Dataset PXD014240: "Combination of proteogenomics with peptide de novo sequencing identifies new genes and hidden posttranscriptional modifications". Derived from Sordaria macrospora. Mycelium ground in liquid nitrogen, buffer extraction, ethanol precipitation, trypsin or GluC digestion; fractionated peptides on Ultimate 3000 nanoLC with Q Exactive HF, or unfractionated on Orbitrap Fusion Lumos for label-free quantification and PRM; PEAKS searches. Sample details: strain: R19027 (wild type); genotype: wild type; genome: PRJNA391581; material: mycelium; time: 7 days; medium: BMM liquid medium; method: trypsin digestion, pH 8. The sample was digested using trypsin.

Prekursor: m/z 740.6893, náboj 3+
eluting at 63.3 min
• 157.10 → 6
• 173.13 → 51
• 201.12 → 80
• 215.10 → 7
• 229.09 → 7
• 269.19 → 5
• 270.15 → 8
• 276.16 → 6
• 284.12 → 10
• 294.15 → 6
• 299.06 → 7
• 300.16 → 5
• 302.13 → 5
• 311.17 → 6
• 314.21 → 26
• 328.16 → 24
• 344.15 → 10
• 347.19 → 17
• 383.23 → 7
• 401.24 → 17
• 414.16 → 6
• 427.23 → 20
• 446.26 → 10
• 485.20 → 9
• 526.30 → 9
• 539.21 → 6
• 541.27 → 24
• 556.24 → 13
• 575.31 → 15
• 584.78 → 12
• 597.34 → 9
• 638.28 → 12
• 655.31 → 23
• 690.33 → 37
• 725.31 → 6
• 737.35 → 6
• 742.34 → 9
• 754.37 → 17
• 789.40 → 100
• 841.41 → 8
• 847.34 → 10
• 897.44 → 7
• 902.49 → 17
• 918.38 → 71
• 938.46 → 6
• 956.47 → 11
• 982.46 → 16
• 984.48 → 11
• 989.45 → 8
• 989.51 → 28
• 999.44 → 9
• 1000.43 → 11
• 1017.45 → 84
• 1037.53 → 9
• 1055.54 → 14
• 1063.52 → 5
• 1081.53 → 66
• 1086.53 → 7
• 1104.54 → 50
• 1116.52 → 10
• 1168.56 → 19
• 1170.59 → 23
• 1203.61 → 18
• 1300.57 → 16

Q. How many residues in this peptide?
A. It contains 21 residues.

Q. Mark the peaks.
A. 276.16 (y2); 347.19 (y3); 446.26 (y4); 575.31 (y5); 690.33 (y6); 789.40 (y7); 989.51 (y9); 1104.54 (y10); 1203.61 (y11); 847.34 (b8); 918.38 (b9); 1017.45 (b10); 1116.52 (b11); 1086.53 (y10-H2O); 999.44 (b10-H2O); 1300.57 (b13-H2O); 989.45 (a10); 173.13 (int(SI-CO)); 201.12 (int(SI)); 215.10 (int(VD)); 284.12 (int(VDS-H2O)); 302.13 (int(VDS)); 344.15 (int(VDE))

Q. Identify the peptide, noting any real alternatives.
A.
1) TGNDSKEDAVVDSIVDEVAEK, 99%

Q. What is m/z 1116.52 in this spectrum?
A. The ion at m/z 1116.52 is b11, corresponding to the first 11 residues (TGNDSKEDAVV), charge 1+.

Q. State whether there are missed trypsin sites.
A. Cleavage did not occur after K6; the total is 1.